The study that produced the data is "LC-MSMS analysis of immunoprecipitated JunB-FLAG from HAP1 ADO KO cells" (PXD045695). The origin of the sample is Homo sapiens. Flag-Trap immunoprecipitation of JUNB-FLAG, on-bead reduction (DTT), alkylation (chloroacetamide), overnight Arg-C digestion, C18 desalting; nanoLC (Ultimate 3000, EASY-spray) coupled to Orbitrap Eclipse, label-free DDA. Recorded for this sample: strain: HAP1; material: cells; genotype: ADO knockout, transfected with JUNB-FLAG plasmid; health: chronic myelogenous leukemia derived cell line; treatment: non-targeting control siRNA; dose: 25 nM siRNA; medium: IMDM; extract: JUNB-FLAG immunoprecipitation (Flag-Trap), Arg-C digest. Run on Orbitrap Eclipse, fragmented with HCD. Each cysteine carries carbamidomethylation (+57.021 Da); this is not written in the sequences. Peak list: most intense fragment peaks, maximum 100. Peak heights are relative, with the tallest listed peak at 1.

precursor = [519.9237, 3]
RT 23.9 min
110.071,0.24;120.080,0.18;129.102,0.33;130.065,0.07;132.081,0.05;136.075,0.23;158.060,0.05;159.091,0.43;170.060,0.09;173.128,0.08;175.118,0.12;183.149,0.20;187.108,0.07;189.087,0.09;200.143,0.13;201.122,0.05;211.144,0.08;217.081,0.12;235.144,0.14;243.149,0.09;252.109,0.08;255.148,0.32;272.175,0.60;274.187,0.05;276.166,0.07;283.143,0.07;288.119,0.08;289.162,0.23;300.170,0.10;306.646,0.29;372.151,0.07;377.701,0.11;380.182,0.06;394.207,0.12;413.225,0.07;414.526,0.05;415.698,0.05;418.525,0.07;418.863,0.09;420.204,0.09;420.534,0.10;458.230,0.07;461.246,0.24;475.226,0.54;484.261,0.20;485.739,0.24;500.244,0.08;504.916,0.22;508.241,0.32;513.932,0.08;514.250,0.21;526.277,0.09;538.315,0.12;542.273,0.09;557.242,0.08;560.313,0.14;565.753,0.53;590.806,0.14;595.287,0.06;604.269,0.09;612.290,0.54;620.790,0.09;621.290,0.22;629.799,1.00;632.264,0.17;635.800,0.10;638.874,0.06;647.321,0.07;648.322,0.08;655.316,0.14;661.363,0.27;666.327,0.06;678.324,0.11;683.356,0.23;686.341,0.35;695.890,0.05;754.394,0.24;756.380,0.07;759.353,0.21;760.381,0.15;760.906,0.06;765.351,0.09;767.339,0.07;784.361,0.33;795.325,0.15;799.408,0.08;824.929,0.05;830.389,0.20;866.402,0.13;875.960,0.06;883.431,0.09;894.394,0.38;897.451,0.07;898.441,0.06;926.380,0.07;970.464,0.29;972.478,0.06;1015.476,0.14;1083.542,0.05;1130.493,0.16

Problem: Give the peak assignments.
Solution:
y1 +R 175.12
y2 +N 289.16
y4 +GE 475.23
y5 +H 612.29
y5++ 306.65
y6 +F 759.35
y6++ 380.18
y7 +A 830.39
y7++ 415.70
y9 +GQ 1015.48
y9++ 508.24
y10 +D 1130.49
y10++ 565.75
y11++ +K 629.80
y11+++ 420.20
y12++ +L 686.34
b2 +WL 300.17
b7 799.41
b9 +FH 1083.54
b9++ 542.27
y10-NH3++ 557.24
y11-H2O++ 620.79
y11-NH3++ 621.29
a2 272.18
prec-NH3+++ 514.25
int(DGQA) 372.15
immonium H 110.07
immonium F 120.08
immonium W 159.09
y11+++ 13C 420.53

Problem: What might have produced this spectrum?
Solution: {"WLKDGQAFHGENR": "very strong, 99%"}